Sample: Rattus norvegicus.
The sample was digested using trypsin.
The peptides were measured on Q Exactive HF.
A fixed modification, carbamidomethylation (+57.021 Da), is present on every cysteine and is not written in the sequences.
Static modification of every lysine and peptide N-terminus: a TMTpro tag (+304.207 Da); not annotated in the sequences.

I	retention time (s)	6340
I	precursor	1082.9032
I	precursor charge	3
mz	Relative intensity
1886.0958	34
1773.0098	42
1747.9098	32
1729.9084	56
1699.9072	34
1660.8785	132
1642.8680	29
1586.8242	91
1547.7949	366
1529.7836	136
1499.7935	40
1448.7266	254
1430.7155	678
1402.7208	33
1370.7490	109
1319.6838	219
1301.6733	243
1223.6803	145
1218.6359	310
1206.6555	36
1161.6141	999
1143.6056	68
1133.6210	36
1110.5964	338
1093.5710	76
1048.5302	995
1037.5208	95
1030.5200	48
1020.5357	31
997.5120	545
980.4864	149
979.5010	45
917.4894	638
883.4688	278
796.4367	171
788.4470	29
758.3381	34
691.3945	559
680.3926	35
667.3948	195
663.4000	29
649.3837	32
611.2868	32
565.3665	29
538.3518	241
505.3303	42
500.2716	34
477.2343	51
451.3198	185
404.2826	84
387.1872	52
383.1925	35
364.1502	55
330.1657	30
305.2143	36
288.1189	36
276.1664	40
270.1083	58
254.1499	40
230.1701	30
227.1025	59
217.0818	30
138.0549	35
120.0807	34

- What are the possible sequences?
  VTGEPEMIGTEVISEFLINSEESK
Confidence: 0.99
Next best: none

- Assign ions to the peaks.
  1161.61 = b8; 1048.53 = b7; 1430.72 = b11-H2O; 917.49 = b6; 691.39 = b4; 997.51 = y6; 1547.79 = b12; 1110.60 = y7; 1218.64 = b9; 883.47 = y5; 1448.73 = b11; 1301.67 = b10-H2O; 538.35 = y2; 1319.68 = b10; 667.39 = y3; 451.32 = y1; 796.44 = y4; 980.49 = y6-NH3; 1223.68 = y8; 1529.78 = b12-H2O; 1660.88 = b13; 1370.75 = y9; 1586.82 = y11; 404.28 = b1; 1093.57 = y7-NH3; 1143.61 = b8-H2O; 227.10 = int(EP); 270.11 = int(TGE-H2O); 1729.91 = b14-H2O; 364.15 = int(SEF); 387.19 = int(GTEV); 477.23 = int(ISEF); 1030.52 = b7-H2O; 979.50 = y6-H2O; 505.33 = b2; 1499.79 = y10; 305.21 = tag ion; 288.12 = int(TGE); 1206.66 = y8-NH3; 1133.62 = a8; 120.08 = imm(F); 1699.91 = y12; 1747.91 = b14; 649.38 = y3-H2O; 1020.54 = a7; 217.08 = int(SE); 330.17 = int(TEV); 1642.87 = b13-H2O; 663.40 = a4; 788.45 = b5

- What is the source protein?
  Trafficking protein particle complex subunit 8 (Trappc8, F1M9W9), residues 802 to 825.

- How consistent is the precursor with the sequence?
  The error is +0.1 ppm, given a calculated m/z of 1082.9031.

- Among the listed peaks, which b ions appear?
  b1, b2, b4, b5, b6, b7, b8, b9, b10, b11, b12, b13 and b14.